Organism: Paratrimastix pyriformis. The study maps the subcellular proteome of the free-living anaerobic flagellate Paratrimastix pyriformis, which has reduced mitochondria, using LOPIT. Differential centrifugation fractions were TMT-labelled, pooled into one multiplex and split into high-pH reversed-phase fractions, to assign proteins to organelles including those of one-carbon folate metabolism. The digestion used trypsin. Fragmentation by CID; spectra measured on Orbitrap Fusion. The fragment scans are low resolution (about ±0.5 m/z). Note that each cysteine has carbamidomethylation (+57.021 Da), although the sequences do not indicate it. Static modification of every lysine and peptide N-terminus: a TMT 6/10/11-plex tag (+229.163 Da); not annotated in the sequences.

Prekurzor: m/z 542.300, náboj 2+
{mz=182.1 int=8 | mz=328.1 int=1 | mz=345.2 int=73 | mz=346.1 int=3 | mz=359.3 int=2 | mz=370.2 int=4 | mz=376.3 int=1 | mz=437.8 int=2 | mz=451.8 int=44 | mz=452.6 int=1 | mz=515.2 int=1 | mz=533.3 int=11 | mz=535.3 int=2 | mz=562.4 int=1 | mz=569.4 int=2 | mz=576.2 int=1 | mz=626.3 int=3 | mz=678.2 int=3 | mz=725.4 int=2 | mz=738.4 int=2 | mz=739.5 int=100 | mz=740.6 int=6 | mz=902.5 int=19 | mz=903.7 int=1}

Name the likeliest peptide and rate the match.
EPLGIYY
Est. probability: 98%

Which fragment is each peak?
182.1 y1, 345.2 y2, 359.3 b1, 533.3 prec-H2O 2+, 569.4 b3, 626.3 b4, 725.4 y6, 739.5 b5, 740.6 b5 isotope, 902.5 b6, 903.7 b6 isotope

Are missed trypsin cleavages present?
No missed sites.

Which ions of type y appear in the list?
y1, y2 and y6.

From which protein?
Hexosyltransferase (PAPYR_10040, A0ABQ8U6T3), residues 218 to 224.